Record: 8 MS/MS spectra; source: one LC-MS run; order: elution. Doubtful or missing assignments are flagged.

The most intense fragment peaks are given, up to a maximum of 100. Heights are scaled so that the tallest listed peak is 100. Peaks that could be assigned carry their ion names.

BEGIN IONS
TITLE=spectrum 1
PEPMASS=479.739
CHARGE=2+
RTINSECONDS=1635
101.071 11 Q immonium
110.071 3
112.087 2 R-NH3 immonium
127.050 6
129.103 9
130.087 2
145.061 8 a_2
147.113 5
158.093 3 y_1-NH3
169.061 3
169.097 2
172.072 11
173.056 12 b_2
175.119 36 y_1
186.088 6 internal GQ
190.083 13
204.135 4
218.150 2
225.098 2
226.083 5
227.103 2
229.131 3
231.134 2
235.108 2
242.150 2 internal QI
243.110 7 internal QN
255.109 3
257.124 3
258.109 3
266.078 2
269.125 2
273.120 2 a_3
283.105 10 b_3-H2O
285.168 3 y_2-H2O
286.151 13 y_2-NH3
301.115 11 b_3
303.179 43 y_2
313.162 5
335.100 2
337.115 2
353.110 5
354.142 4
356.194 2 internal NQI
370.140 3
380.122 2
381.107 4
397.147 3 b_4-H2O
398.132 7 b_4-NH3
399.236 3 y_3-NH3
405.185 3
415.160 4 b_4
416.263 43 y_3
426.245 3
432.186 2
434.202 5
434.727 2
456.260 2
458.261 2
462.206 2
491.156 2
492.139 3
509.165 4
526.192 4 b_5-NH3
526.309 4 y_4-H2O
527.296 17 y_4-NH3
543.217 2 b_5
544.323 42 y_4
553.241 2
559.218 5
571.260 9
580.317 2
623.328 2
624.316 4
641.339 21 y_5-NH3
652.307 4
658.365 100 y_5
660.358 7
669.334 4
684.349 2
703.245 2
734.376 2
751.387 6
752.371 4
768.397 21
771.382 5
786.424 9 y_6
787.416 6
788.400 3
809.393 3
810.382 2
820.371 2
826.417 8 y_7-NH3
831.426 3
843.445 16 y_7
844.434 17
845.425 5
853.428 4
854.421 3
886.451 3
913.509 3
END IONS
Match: N[+0.9840]GQNQIQR
Confidence in the match: 99%
Lower-ranked matches: none in contention
Monoisotopic mass: 957.4628 Da

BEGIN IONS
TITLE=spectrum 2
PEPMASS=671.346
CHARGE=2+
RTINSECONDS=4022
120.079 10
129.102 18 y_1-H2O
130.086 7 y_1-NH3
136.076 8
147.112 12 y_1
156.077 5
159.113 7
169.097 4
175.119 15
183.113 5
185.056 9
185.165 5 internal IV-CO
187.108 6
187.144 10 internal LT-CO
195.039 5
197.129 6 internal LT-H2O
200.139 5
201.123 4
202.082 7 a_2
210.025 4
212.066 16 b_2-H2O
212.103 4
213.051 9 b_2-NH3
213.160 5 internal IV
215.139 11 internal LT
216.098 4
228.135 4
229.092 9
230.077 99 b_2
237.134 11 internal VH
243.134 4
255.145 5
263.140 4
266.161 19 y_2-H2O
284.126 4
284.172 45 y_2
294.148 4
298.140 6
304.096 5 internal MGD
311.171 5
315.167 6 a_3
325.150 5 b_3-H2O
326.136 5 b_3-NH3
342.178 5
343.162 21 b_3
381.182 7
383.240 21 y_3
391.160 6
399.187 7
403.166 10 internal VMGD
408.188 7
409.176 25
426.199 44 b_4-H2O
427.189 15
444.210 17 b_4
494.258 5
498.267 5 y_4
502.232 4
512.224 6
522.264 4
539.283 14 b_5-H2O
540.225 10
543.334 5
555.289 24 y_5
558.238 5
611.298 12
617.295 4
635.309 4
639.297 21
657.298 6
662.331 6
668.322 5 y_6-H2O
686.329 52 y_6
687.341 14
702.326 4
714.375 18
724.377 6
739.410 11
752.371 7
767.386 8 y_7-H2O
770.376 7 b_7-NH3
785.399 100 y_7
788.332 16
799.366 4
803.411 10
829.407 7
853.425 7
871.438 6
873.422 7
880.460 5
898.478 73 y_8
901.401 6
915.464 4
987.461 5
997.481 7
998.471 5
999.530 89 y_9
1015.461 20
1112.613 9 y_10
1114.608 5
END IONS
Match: NN[+0.9840]LTIVMGDVHK
Confidence in the match: 60%
Lower-ranked matches: N[+0.9840]NLTIVMGDVHK (prob. 40%)
Positional isomers that this scan does not fully resolve.

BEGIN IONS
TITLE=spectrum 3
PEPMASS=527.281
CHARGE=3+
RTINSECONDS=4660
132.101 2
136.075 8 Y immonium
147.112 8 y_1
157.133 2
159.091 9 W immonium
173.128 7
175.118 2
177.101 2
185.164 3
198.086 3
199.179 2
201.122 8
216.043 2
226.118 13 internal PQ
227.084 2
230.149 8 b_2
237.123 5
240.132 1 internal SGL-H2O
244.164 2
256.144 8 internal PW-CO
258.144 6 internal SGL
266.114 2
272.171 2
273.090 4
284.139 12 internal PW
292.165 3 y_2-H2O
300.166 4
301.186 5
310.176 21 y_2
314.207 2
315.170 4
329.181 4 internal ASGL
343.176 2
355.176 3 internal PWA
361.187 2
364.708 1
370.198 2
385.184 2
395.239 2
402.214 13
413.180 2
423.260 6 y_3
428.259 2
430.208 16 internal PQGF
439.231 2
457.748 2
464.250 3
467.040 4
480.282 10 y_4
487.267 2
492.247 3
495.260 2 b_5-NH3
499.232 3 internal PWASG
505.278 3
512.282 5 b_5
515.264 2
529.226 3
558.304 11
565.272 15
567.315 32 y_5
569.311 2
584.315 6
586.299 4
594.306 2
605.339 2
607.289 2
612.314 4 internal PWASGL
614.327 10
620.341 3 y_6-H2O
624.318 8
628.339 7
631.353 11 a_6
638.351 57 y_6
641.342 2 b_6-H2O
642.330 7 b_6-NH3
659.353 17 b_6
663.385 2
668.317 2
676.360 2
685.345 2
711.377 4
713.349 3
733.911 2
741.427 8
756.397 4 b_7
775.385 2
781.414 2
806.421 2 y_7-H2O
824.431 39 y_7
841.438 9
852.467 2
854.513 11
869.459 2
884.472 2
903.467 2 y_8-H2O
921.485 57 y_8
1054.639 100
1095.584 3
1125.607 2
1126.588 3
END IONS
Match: TKPQGFPWASGLYK
Confidence in the match: 75%
Lower-ranked matches: none in contention

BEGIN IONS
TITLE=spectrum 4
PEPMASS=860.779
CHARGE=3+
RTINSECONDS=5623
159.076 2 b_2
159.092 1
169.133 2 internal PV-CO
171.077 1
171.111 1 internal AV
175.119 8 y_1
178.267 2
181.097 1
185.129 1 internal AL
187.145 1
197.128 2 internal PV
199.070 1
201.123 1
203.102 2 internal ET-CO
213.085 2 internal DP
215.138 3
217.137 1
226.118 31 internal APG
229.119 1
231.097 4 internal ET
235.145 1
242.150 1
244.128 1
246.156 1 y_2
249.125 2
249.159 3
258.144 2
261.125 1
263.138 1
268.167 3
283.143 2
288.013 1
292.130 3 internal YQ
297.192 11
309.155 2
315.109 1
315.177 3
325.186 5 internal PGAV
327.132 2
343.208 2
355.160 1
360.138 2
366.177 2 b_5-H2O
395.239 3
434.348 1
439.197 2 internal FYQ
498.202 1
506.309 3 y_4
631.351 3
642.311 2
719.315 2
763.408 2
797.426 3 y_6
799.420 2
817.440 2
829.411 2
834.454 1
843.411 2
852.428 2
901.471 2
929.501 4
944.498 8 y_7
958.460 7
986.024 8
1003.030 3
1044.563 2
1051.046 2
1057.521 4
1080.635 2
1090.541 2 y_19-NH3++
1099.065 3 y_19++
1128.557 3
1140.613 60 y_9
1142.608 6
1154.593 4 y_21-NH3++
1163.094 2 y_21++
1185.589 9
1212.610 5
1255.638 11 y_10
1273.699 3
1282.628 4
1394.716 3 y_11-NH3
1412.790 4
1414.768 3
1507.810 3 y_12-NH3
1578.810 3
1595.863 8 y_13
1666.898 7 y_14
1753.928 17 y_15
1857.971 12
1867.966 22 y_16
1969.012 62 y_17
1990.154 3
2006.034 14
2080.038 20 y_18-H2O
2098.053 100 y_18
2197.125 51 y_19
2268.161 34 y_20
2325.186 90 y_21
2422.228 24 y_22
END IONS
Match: SAPGAVETNSAALRDPVFYQFIAR
Confidence in the match: 99%
Lower-ranked matches: none in contention
Monoisotopic mass: 2579.3132 Da
Peptide ends: one end was not made by the enzyme

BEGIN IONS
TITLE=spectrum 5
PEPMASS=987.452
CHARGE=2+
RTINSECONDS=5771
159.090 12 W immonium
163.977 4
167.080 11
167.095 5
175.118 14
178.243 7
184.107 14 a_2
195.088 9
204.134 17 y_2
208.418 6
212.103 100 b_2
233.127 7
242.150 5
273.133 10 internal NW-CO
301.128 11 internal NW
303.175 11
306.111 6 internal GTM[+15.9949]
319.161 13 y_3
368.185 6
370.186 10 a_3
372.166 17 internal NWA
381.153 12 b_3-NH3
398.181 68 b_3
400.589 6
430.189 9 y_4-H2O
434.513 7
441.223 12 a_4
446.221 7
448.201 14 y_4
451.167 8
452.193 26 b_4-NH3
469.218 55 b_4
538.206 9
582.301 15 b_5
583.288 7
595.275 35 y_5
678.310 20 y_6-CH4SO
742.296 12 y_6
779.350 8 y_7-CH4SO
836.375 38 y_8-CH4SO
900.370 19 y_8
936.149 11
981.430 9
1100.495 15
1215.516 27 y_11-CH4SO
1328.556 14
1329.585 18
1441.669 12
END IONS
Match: PNWALIDTYGTM[+15.9949]FEDGK
Confidence in the match: 99%
Lower-ranked matches: none in contention
Monoisotopic mass: 1972.8877 Da
Protein: Cytosol aminopeptidase (g.22067, A0A1B6F8M8)

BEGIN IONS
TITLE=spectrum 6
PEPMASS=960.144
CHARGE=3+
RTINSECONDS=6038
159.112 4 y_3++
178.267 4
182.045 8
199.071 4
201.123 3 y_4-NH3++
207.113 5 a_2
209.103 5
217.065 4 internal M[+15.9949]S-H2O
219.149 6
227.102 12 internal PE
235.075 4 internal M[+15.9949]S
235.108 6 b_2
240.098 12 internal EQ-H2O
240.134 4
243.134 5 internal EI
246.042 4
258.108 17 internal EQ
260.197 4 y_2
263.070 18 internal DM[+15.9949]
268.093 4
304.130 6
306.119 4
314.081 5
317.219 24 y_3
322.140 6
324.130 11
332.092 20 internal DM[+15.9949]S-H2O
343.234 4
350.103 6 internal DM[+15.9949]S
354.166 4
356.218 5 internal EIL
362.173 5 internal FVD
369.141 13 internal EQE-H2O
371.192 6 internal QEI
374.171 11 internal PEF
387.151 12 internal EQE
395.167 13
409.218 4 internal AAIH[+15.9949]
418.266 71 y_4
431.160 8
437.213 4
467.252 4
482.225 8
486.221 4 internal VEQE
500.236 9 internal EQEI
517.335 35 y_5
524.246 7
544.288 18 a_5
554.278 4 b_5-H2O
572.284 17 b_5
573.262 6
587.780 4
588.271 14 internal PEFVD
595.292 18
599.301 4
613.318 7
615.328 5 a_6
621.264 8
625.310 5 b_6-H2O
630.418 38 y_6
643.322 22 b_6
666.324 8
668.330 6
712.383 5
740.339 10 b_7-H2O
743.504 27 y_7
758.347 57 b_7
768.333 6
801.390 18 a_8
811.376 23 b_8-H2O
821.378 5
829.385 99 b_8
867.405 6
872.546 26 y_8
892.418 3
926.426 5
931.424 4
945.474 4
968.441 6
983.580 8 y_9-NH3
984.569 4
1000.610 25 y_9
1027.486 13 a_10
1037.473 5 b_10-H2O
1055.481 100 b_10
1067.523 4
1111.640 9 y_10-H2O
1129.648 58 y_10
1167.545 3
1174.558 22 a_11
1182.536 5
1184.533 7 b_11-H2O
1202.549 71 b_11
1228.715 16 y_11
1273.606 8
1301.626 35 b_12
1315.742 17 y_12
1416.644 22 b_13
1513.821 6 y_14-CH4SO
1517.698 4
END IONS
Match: YAAIH[+15.9949]ADAPEFVDM[+15.9949]SVEQEILVTGIK
Confidence in the match: 35%
Lower-ranked matches: none in contention

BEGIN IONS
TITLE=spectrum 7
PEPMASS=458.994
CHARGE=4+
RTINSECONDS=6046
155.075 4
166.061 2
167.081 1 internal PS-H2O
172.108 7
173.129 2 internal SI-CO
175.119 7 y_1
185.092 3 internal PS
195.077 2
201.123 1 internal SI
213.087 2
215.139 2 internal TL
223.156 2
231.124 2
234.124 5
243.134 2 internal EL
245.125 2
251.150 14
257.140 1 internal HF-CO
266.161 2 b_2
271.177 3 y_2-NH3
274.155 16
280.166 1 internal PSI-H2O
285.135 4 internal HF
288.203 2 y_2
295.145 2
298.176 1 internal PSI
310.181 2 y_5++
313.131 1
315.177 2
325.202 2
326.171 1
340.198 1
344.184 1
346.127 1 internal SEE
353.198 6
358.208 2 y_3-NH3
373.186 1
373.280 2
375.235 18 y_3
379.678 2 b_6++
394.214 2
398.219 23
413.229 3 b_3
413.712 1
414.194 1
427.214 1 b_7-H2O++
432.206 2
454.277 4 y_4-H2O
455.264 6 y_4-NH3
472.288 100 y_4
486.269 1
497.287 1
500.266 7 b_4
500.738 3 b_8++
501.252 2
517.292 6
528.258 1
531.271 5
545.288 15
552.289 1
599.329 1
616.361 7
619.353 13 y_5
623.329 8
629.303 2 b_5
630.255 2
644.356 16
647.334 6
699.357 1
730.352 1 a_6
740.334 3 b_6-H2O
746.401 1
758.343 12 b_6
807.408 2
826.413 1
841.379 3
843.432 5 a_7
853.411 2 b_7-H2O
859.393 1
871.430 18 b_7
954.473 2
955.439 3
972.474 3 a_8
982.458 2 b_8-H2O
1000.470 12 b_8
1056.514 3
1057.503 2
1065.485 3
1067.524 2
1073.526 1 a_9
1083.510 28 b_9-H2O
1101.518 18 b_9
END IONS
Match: KHFSEELETLFPSIR
Confidence in the match: 75%
Lower-ranked matches: none in contention

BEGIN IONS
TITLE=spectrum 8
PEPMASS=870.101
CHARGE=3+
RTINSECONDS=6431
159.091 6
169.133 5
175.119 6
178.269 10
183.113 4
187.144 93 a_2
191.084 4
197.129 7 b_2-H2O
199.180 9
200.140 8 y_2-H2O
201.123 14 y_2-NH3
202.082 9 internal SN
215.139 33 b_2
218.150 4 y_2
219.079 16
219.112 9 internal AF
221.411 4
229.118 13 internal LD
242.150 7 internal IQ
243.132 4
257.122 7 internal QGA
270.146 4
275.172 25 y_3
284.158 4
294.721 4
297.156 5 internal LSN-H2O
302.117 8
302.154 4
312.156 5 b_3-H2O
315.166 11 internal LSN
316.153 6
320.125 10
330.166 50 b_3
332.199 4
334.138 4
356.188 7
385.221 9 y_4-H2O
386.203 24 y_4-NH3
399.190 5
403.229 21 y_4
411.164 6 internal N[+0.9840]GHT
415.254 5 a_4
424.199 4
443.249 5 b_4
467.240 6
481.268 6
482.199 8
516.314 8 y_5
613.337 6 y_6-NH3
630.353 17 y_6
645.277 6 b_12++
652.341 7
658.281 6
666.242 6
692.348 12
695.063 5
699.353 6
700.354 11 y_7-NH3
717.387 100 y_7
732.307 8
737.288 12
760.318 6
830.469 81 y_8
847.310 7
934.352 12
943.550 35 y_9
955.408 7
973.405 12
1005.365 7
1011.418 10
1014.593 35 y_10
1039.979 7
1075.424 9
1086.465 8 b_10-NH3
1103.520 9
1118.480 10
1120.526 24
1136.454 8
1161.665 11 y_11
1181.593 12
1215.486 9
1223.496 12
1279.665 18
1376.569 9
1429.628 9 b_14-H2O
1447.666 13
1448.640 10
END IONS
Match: TLDLSYN[+0.9840]GHTADSAFALLSNIQGAK
Confidence in the match: 85%
Lower-ranked matches: none in contention
Monoisotopic mass: 2607.2817 Da
Protein: Uncharacterized protein (g.24034, A0A1B6ETI4)

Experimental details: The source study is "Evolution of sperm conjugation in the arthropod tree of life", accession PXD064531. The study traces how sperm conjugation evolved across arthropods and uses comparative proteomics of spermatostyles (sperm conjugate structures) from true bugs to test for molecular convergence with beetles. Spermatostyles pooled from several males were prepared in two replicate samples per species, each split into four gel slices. Conditions of this sample: organism: Cuerna striata; material: spermatostyles (pooled from several males); extract: SDS-PAGE gel slice, in-gel tryptic digest; fraction: gel slice 2. The sample was digested using trypsin. Spectra from Orbitrap Fusion Lumos.